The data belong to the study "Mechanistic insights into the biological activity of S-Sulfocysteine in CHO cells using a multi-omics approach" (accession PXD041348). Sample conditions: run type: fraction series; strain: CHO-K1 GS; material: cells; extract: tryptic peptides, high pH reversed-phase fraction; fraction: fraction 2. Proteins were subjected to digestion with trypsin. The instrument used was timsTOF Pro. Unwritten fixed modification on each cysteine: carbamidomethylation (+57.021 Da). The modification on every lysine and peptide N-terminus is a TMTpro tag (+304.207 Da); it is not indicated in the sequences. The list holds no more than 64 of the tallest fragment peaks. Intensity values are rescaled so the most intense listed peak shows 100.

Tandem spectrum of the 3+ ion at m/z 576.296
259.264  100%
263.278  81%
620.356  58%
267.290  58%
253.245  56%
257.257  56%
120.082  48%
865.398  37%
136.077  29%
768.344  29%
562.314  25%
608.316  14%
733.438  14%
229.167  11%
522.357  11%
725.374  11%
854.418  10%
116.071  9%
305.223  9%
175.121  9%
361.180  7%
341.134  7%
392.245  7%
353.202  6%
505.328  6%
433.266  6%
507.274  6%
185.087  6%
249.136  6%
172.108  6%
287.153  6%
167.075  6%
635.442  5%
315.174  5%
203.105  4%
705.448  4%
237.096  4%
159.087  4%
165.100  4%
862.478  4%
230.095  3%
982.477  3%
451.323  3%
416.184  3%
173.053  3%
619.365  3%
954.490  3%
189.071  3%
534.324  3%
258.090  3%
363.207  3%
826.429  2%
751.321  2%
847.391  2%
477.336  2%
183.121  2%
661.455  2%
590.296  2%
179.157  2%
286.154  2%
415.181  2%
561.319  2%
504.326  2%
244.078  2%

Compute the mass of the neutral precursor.
(m/z − 1.00728) × 3 = 1725.866 Da.

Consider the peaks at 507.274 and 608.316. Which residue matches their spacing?
A gap of 101.042 fits threonine (T), residue mass 101.048.

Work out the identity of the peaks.
- 175.121: y(1)+
- 507.274: y(4)+
- 608.316: y(5)+
- 768.344: y(6)+
- 865.398: y(7)+
- 392.245: b(1)+
- 505.328: b(2)+
- 620.356: b(3)+
- 733.438: b(4)+
- 862.478: b(5)+
- 286.154: y(2)-NH3+
- 590.296: y(5)-H2O+
- 751.321: y(6)-NH3+
- 847.391: y(7)-H2O+
- 477.336: a(2)+
- 705.448: a(4)+
- 120.082: immonium F

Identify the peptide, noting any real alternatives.
* SLDLEPCTGFQR (prob. 0.99)

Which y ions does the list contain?
y1, y4, y5, y6 and y7.

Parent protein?
Poly(A)-specific ribonuclease PARN (Parn, A0A9J7GF52), residues 192 to 203.

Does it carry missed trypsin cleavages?
No, none.

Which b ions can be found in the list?
b1, b2, b3, b4 and b5.